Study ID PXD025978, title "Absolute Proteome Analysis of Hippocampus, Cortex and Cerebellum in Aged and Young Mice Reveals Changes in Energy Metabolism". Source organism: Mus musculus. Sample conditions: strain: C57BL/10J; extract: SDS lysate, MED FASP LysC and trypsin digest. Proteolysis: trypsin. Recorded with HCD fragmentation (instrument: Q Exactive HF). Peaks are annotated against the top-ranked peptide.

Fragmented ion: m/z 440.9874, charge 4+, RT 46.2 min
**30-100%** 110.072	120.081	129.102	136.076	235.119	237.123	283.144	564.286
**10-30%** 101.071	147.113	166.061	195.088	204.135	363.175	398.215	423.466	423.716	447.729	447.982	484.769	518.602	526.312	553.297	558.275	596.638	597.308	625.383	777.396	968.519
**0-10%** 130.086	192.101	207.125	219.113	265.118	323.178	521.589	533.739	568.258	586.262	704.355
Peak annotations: y1-H2O 129.102, y1-NH3 130.086, immonium Y 136.076, y1 147.113, b6(2+) 323.178
Proposed sequence: KGMNTLVGYDLVPEPK (prob. 60%)
Measured neutral mass: 1759.920 Da